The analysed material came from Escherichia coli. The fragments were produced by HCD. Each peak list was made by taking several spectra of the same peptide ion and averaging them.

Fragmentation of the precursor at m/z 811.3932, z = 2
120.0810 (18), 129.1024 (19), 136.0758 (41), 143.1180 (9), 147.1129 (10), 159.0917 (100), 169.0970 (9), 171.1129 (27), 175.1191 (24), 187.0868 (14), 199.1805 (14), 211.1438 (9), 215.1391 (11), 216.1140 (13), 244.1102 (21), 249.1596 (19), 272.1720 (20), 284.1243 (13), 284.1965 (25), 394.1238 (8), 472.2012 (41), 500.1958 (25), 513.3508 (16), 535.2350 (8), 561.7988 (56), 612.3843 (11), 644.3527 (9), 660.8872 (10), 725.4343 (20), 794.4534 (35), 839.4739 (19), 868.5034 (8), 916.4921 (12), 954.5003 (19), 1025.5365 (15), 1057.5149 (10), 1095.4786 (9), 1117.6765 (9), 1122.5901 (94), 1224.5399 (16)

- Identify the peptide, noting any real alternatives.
  C[Pyro-carbamidomethyl]LGWPADNPDLKPR
How sure: very strong, 99%

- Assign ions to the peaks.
  143.1180 = internal-LG-CO, 159.0917 = imm(W), 169.0970 = internal-PA, 171.1129 = internal-LG, 175.1191 = y1, 216.1140 = internal-GW-CO, 244.1102 = internal-GW, 272.1720 = y2, 284.1243 = internal-PAD, 472.2012 = a4, 500.1958 = b4, 513.3508 = y4, 561.7988 = y10++, 725.4343 = y6, 839.4739 = y7, 954.5003 = y8, 1025.5365 = y9, 1122.5901 = y10